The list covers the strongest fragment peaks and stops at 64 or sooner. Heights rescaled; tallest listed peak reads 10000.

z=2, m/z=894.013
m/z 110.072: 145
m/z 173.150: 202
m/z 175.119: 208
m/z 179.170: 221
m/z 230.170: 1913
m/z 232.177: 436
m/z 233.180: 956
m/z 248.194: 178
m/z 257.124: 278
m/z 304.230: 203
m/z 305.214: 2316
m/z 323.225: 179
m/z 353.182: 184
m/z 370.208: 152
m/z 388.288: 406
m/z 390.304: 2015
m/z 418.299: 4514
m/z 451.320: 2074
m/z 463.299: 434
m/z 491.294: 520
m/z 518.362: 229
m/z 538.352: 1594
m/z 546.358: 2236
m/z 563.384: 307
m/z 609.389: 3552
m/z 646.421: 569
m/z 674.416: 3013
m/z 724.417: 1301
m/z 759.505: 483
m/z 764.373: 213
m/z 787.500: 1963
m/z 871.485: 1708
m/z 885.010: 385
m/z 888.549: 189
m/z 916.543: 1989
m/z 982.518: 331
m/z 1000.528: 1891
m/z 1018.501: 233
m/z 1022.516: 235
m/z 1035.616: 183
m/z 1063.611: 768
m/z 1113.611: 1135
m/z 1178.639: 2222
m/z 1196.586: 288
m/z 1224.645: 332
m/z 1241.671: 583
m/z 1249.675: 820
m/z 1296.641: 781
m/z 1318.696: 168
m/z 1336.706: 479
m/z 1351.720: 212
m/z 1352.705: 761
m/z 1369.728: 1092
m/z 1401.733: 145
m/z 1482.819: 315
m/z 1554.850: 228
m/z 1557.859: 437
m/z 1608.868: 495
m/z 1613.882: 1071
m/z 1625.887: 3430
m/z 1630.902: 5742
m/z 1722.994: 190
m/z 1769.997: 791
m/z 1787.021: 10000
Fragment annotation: 257.124 internal-QQ, 305.214 tag ion, 370.208 internal-QQI, 390.304 a1, 418.299 b1, 451.320 y1, 518.362 a2, 538.352 y2, 546.358 b2, 609.389 y3, 646.421 a3, 674.416 b3, 724.417 y4, 759.505 a4, 787.500 b4, 871.485 y5, 885.010 precursor-H2O++, 888.549 a5, 916.543 b5, 982.518 y6-H2O, 1000.528 y6, 1035.616 a6, 1063.611 b6, 1113.611 y7, 1178.639 b7, 1224.645 y8-NH3, 1241.671 y8, 1249.675 b8, 1318.696 b9-H2O, 1336.706 b9, 1351.720 y9-H2O, 1352.705 y9-NH3, 1369.728 y9, 1787.021 precursor
Leading candidate: (tmtpro)-IQQIEFDASK(tmtpro) [99%]
Modifications: a TMTpro tag on the N-terminus and a TMTpro tag on K10; Molecular formula: C68[13C]14H133N15[15N]4O24; Explained intensity: 71%; Species: Python bivittatus; Neutral mass: 1786.011 Da; Stretches of unproven order: none

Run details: This sample is of Python bivittatus origin. Sample details: material: heart ventricle tissue; mixed: pooled feeding timepoints (TMT multiplex). Proteolytic enzyme: trypsin. The mass spectrometer was Q Exactive HF-X. Fragments with a clear isotope pattern were recalculated as singly charged ions.